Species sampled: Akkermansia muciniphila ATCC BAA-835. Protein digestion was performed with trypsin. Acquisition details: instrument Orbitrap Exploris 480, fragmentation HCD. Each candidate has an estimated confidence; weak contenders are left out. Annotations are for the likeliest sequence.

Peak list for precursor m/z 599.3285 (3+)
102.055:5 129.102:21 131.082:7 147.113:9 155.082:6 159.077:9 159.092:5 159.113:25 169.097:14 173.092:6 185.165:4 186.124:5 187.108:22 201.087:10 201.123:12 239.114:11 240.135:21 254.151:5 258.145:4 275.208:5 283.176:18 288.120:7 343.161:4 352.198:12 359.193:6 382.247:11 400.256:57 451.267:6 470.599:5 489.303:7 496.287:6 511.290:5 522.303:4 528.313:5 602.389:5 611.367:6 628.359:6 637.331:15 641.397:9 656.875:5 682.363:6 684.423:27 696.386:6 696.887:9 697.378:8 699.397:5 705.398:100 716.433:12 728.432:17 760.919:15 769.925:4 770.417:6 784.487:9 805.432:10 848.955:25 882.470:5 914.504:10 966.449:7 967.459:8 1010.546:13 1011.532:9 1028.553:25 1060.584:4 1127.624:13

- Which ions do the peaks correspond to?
  705.398 [y13²⁺], 400.256 [y4], 848.955 [y16²⁺], 159.113 [a2], 1028.553 [y9], 187.108 [b2], 240.135 [b3-H2O], 129.102 [y1-H2O], 283.176 [int PGK], 728.432 [y7], 760.919 [y14-H2O²⁺], 169.097 [b2-H2O], 1127.624 [y10], 1010.546 [y9-H2O], 201.123 [int SL], 382.247 [y4-H2O], 914.504 [y8], 805.432 [y15²⁺], 201.087 [int AE], 1011.532 [y9-NH3], 696.887 [y13-NH3²⁺], 641.397 [y6], 147.113 [y1], 159.077 [int SA], 288.120 [int SAE], 131.082 [int SA-CO], 496.287 [int PGKVN], 682.363 [int PGKVNW], 628.359 [y11²⁺], 155.082 [int PG], 696.386 [y13-H2O²⁺], 173.092 [int AE-CO], 528.313 [y5], 159.092 [imm W], 882.470 [b9], 511.290 [y5-NH3], 254.151 [int PGV], 186.124 [int GK], 102.055 [imm E], 656.875 [y12²⁺], 769.925 [y14²⁺], 258.145 [b3]

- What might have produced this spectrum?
  VSAEPGKVNWSLQPGVK
Confidence in the match: firm, 99%

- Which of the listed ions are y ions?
  y1, y4, y5, y6, y7, y8, y9, y10, y11, y12, y13, y14, y15 and y16.

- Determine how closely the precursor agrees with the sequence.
  A theoretical m/z of 599.3282 puts the error at +0.5 ppm.

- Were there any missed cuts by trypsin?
  Cleavage did not occur after K7; the total is 1.

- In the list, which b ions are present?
  b2, b3 and b9.